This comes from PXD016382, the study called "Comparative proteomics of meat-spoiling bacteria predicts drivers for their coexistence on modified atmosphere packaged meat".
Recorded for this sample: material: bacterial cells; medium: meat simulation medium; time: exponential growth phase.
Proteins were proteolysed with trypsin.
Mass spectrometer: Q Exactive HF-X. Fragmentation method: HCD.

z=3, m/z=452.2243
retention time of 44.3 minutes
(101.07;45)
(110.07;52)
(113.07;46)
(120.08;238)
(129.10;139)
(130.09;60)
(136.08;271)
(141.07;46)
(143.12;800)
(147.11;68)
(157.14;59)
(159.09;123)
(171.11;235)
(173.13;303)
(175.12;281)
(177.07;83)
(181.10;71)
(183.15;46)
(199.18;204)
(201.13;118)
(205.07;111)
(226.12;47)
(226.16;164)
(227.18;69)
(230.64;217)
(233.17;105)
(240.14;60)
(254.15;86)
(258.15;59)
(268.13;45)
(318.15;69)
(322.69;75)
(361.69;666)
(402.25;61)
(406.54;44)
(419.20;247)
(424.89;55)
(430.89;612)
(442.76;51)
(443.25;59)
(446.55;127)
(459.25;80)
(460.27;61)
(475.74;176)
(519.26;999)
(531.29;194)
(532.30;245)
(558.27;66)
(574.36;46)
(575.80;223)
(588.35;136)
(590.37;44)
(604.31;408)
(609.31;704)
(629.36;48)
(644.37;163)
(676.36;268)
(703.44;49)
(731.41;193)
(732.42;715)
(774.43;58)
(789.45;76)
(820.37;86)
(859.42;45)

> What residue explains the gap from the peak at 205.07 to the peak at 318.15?
It works out to 113.08, which fits leucine or isoleucine (L/I) (residue mass 113.08).

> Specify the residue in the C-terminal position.
That is arginine (R).

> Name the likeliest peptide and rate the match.
M(ox)GLSLDFDRER
Estimated probability: 99%
Competing matches: -

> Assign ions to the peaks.
519.26 y(8)^2 | 361.69 y(5)^2 | 430.89 prec-CH4SO^3 | 604.31 y(10)^2 | 175.12 y(1) | 419.20 y(6)^2 | 120.08 Imm-F | 575.80 y(9)^2 | 230.64 y(3)^2 | 475.74 y(7)^2 | 446.55 prec-NH3^3 | 205.07 b(2) | 254.15 b(3)-CH4SO | 820.37 y(6)-NH3 | 177.07 a(2) | 318.15 b(3) | 558.27 y(4)-NH3 | 460.27 y(3) | 240.14 GLS-H2O internal | 258.15 GLS internal | 141.07 b(2)-CH4SO

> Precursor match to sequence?
The calculated m/z comes out at 452.2188, for an error of +12.1 ppm.